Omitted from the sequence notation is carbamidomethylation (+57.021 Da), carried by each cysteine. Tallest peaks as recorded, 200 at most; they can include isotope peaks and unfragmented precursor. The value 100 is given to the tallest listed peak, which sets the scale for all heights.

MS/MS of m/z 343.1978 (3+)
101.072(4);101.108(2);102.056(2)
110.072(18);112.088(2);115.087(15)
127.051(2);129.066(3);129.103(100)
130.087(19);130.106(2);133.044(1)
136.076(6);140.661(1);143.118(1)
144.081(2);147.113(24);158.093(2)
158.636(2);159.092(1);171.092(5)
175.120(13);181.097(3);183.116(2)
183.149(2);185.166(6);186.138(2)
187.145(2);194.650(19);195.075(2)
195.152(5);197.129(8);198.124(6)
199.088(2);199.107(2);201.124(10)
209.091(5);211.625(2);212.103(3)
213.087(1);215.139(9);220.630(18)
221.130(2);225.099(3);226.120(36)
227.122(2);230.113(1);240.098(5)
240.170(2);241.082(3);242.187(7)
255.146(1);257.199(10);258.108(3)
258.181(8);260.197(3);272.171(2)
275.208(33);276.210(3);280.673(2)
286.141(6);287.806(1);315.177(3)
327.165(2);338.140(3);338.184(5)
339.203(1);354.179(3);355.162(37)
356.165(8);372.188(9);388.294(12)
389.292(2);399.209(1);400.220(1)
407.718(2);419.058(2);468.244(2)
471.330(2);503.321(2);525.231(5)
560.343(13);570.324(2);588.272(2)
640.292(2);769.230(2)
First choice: PQEIGDIKK
Confidence: near certain, 99%
Modifications: none
Calculated mass: 1026.5710 Da
Precursor mass error: +0.6 ppm
Bonds covered: 7 of 8
Species: Neurospora crassa
Neutral mass: 1026.572 Da
Order not shown by the fragments: P1-Q2
Fragment assignments:
147.11  y1
275.21  y2
388.29  y3
194.65  y3++
503.32  y4
560.34  y5
280.67  y5++
226.12  b2
355.16  b3
468.24  b4
640.29  b6
129.10  y1-H2O
130.09  y1-NH3
257.20  y2-H2O
258.18  y2-NH3
186.14  y3-NH3++
209.09  b2-NH3
338.14  b3-NH3
198.12  a2
327.17  a3
286.14  int(IGD)
101.07  immonium Q
101.11  immonium K
102.06  immonium E
130.11  y1-H2O 13C
195.15  y3++ 13C
227.12  b2 13C
276.21  y2 13C
356.17  b3 13C

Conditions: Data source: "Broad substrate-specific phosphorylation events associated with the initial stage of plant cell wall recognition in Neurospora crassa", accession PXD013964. Sample from Neurospora crassa. Experimental condition: strain: FGSC 2489; genotype: wild type; medium: Vogel's salts, pre-grown on 2% sucrose; treatment: D-xylose; dose: 2 mM; time: 2 minute. Proteins were cut into peptides with trypsin. Spectrometer: Q Exactive.